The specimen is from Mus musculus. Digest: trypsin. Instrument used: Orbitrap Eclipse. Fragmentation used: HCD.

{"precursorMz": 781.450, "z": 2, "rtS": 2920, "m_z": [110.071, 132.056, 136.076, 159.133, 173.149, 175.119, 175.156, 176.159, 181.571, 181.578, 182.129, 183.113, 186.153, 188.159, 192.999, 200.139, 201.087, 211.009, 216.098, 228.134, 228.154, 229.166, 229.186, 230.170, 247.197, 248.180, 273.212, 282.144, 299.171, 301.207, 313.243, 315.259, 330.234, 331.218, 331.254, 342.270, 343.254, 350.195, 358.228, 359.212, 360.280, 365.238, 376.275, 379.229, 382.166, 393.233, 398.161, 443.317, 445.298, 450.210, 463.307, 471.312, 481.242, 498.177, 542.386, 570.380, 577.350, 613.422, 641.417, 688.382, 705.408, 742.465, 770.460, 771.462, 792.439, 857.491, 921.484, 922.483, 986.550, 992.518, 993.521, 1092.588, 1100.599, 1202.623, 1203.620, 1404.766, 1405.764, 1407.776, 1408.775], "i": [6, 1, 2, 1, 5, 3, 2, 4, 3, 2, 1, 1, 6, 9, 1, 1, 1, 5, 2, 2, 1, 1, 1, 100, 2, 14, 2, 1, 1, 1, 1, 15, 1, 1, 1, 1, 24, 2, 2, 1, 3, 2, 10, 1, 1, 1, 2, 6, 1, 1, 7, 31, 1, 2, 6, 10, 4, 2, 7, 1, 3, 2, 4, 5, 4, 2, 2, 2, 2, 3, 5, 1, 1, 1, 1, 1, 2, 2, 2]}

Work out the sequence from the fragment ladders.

Neutral precursor mass: 1560.885 Da, from m/z 781.450 at charge 2+.

y ladder as read from the C-terminus, with water plus a proton (19.018) as the base:
y1 376.275: +357.257 = K(+229.16)
y2 463.307: +87.032 = S
y3 577.350: +114.043 = N
y4 705.408: +128.058 = Q
y5 792.439: +87.031 = S
y6 921.484: +129.045 = E
y7 992.518: +71.034 = A
Delta (MH+ - last y): 569.37 = a gap, left open

Start at 1.007 (a proton) and follow the b series from the N-terminus:
b1 343.254: +342.247 = L/I with the terminal +229.16
b2 471.312: +128.058 = Q
b3 570.380: +99.068 = V
b4 641.417: +71.037 = A
b5 770.460: +129.043 = E
b6 857.491: +87.031 = S

The matched sequence, (tmt)-LQVAESQNSK(tmt), has a theoretical mass of 1560.888 Da. Telling L from I takes more than these masses.

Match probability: 0.99
Explained peaks: cleaved tag (230.17); internal-QVA (299.17); a1 (315.26); b1 (343.25); y1 (376.28); a2 (443.32); y2-18 (445.30); y2 (463.31); b2 (471.31); a3 (542.39); b3 (570.38); y3 (577.35); a4 (613.42); b4 (641.42); y4-17 (688.38); y4 (705.41); a5 (742.47); b5 (770.46); y5 (792.44); b6 (857.49); y6 (921.48); y6 isotope (922.48); y7 (992.52); y9-17 (1202.62); y9-17 isotope (1203.62)